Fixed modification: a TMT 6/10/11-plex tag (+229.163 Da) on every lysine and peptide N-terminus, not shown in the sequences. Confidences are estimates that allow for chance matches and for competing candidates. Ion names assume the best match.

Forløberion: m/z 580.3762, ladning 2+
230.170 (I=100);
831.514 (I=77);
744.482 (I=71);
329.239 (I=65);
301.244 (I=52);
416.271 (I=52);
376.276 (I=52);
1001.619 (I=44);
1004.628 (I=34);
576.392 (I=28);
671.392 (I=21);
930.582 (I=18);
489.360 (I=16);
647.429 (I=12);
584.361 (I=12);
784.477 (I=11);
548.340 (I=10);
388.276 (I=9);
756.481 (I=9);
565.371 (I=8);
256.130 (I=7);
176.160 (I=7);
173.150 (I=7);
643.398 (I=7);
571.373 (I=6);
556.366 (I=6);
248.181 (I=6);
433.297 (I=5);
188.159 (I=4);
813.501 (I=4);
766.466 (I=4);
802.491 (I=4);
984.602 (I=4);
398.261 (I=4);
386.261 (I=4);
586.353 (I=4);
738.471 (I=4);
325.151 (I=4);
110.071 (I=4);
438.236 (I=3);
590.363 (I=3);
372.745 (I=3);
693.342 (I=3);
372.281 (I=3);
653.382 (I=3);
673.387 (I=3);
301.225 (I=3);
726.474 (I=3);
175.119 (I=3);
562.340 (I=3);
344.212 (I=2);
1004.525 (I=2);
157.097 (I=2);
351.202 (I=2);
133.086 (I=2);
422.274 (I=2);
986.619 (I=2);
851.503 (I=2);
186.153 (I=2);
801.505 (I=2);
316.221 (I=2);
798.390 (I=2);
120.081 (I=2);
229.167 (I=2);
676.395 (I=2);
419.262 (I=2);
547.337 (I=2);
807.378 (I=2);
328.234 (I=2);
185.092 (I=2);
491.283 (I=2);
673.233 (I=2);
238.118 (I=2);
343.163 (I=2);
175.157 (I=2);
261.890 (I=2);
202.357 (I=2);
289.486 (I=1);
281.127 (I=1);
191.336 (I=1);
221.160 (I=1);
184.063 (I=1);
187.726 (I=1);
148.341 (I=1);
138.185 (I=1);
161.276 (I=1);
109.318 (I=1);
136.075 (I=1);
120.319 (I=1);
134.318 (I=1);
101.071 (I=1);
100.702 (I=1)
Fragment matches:
157.097: int(SP-CO)
185.092: int(SP)
230.170: cleaved tag
238.118: int(SPA-H2O)
256.130: int(SPA)
301.244: a1
329.239: b1
343.163: int(SPAS)
372.745: y5(2+)
376.276: y1
388.276: a2
398.261: b2-H2O
416.271: b2
489.360: y2
556.366: a4
571.373: prec-H2O(2+)
576.392: y3
584.361: b4
643.398: a5
647.429: y4
653.382: b5-H2O
671.392: b5
726.474: y5-H2O
744.482: y5
756.481: a6
766.466: b6-H2O
784.477: b6
813.501: y6-H2O
831.514: y6
Possible peptides:
1. VSPASIK (prob. 0.75)
2. VSPASLK (prob. 0.25)
Mass alone cannot separate the I and L versions.
Precursor neutral mass: 1158.738 Da

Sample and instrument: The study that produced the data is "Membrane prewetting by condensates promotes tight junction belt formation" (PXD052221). This one is from Canis lupus familiaris. Time-resolved APEX2 proximity proteomics of ZO-1 in MDCK-II cells after a calcium switch, to follow how tight junction composition changes during belt assembly. Samples are compared with the calcium-depleted state (time zero) using TMT10plex labelling. Conditions of this sample: strain: MDCK-II. Digestion was done with trypsin. The peptides were measured on Orbitrap Fusion Lumos.